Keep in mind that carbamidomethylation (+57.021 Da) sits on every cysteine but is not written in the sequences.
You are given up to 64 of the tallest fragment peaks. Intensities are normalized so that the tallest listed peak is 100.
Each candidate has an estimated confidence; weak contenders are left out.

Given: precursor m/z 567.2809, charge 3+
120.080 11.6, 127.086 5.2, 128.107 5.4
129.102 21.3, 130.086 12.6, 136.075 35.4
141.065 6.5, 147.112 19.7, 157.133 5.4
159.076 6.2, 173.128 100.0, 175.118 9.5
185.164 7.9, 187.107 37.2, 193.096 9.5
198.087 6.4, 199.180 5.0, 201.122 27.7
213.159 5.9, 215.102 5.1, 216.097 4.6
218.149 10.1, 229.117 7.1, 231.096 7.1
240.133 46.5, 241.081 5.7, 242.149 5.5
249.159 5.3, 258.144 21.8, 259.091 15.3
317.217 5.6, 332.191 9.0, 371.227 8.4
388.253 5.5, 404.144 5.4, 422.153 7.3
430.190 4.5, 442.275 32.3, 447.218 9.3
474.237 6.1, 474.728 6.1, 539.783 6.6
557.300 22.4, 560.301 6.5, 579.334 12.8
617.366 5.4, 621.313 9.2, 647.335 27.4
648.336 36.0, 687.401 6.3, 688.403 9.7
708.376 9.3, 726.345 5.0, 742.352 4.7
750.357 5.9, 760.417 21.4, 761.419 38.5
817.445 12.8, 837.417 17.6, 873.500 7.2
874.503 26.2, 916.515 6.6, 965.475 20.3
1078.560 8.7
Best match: TVEEYLQEEHPGLR, 0.99
PTMs: none | Calculated monoisotopic mass: 1698.8213 Da | Precursor mass error: -0.3 ppm | Intensity explained: 36% | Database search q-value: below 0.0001 | From protein: Uncharacterized LOC115588455 (LOC115588455, A0A671TVD5) | Protein positions: 146-159 | Species: Sparus aurata | Order not fixed by the main ion series: T1-V2, P11-L13
Ions assigned: 136.08 immonium Y | 173.13 a2 | 175.12 y1 | 201.12 b2 | 404.14 int(EEY-H2O) | 422.15 int(EEY) | 442.28 y4 | 474.24 y8-H2O++ | 474.73 y8-NH3++ | 539.78 y9++ | 579.33 y5 | 621.31 y10++ | 708.38 y6 | 750.36 y12++ | 837.42 y7 | 965.48 y8 | 1078.56 y9

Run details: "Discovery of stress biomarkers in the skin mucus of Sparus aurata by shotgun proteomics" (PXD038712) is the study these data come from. Sample origin: Sparus aurata. Experimental condition: material: skin mucus; treatment: hypoxia. Proteolysis: trypsin. Measured on Q Exactive.